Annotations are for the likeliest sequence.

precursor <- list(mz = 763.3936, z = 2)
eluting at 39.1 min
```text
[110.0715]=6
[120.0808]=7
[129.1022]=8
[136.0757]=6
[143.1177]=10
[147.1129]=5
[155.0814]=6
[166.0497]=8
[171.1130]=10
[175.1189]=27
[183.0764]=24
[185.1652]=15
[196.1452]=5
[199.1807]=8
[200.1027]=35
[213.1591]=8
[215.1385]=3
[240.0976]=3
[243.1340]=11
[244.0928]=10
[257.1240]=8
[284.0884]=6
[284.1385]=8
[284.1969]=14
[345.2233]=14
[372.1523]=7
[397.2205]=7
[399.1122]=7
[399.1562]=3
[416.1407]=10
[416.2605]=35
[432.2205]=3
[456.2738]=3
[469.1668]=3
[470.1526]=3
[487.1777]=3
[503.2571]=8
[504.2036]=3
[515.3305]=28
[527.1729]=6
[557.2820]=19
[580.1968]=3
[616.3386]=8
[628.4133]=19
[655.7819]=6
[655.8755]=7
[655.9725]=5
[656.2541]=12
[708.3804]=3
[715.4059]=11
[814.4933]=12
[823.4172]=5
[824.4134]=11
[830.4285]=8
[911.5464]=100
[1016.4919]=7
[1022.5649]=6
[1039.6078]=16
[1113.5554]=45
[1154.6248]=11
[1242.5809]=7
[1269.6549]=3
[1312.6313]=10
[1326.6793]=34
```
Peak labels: y11+ at 1113.5554 | y1+ at 175.1189 | y11++ at 557.2820 | b3+ at 284.1969 | y7+ at 715.4059 | a2+ at 143.1177 | b2+ at 171.1130 | y8+ at 830.4285 | y6+ at 616.3386 | y5+ at 503.2571 | y10+ at 1016.4919 | y12+ at 1242.5809 | y4+ at 432.2205
Match: GLIEPGEDVLAAADR
Certainty: very strong, 99%
Modifications: none
Chemical formula: C65H108N18O24
Precursor mass error: -3.8 ppm
Bond coverage: 10 of 14
Neutral mass: 1524.773 Da

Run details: Cleavage enzyme: trypsin. Measured on Q Exactive.